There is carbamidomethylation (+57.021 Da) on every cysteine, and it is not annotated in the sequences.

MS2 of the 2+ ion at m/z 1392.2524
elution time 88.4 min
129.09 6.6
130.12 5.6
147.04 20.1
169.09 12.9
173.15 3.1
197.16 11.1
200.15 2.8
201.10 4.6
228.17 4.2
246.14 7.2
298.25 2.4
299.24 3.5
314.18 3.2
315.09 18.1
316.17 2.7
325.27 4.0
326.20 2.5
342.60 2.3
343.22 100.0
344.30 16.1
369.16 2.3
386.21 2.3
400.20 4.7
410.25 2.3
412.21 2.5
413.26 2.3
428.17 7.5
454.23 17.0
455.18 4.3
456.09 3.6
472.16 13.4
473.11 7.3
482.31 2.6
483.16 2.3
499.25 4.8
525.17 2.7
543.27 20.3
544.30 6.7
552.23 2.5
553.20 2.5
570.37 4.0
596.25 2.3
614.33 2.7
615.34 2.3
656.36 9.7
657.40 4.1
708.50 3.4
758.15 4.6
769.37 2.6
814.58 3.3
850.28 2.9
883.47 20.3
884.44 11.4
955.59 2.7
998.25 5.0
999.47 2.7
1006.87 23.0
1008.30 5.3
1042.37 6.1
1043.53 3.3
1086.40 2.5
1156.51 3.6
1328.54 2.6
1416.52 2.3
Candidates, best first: {"SLNIAASDNRPLYVIASDGGLLAEPVK": "secure, 99%"}
Elemental formula: C123H203N33O40
Matched intensity: 70%
Cleavages seen: 16 of 26
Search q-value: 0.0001
Neutral mass: 2782.490 Da
Order not fixed by the main ion series: S1-L2, S7-D8, N9-R10, P11-I15, A16-D18
Annotated peaks:
- y3, 343.22
- y19++, 1006.87
- y5, 543.27
- y9, 883.47
- y1, 147.04
- b3, 315.09
- y4-H2O, 454.23
- y4, 472.16
- y9 M+1, 884.44
- y6, 656.36
- b4, 428.17
- y2, 246.14
- y5 M+1, 544.30
- y1-H2O, 129.09
- b10, 1042.37
- b5, 499.25
- a4, 400.20
- b2, 201.10
- y2-H2O, 228.17
- b6, 570.37
- y12, 1156.51
- b10 M+1, 1043.53
- a2, 173.15
- y5-H2O, 525.17
- b5-NH3, 482.31
- y7, 769.37
- b6-NH3, 553.20
- b6-H2O, 552.23
- b4-H2O, 410.25

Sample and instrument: Taxon: Salmonella phage SPN3US. Recorded for this sample: material: cells; medium: M9CA medium with glucose. Protease used: trypsin. Measurements were performed with Orbitrap Fusion Lumos as the instrument. Low-resolution MS/MS; allow 0.5 m/z on fragment masses.